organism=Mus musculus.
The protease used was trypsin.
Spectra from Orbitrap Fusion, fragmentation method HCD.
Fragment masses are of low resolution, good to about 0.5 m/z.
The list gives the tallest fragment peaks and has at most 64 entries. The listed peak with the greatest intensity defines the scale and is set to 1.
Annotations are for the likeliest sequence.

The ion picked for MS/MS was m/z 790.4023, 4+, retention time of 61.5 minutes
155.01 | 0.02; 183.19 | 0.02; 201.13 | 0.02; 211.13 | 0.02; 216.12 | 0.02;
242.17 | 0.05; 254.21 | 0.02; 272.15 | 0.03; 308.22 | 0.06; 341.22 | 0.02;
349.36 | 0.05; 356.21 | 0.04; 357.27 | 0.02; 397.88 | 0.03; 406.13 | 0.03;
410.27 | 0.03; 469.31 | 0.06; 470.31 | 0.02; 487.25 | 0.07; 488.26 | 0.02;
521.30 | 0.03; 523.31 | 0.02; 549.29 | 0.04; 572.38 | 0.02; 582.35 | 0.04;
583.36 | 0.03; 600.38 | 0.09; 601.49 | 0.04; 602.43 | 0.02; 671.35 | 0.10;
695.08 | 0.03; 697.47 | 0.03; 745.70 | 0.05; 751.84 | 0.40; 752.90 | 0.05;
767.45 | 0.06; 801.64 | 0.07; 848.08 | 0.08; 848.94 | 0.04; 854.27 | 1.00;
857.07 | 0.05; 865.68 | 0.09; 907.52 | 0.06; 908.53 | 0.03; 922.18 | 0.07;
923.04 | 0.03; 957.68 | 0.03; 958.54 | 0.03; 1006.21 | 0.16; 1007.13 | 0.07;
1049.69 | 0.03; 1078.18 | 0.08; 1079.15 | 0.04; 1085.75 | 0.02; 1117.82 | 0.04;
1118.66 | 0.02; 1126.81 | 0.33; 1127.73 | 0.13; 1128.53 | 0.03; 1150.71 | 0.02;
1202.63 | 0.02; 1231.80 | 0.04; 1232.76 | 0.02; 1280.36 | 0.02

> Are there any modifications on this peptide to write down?
None to report.

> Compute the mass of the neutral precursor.
Take the m/z, subtract 1.00728, multiply what remains by 4, and you get 3157.580 Da.

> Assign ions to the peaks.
[(406.13, "y4"), (521.30, "y5 +D"), (1202.63, "y10"), (865.68, "y15(2+)"), (922.18, "y16(2+) +I"), (957.68, "y17(2+) +A"), (1006.21, "y18(2+) +P"), (671.35, "y18(3+)"), (1049.69, "y19(2+) +S"), (1078.18, "y20(2+) +G"), (1126.81, "y21(2+) +P"), (1231.80, "y23(2+) +PL"), (201.13, "b2 +IS"), (487.25, "b5 +QSA"), (600.38, "b6 +L"), (697.47, "b7 +P"), (907.52, "b9 +PL"), (848.08, "y24-H2O(3+)"), (183.19, "b2-H2O"), (469.31, "b5-H2O"), (582.35, "b6-H2O"), (751.84, "y13(2+) or y21(3+)"), (488.26, "b5 M+1"), (601.49, "b6 M+1"), (908.53, "b9 M+1")]

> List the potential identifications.
ISQSALPPLPGSPAIQVNGEWETHKDSSGR - very high

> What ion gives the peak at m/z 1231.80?
The peak at m/z 1231.80 is y23(2+): the last 23 residues (PLPGSPAIQVNGEWETHKDSSGR), charge 2+.

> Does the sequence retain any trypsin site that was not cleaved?
Yes, 1: after K25.

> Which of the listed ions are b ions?
b2, b5, b6, b7 and b9.

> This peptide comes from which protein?
Rho GTPase-activating protein 12 (Arhgap12, Q8C0D4), residues 249 to 278.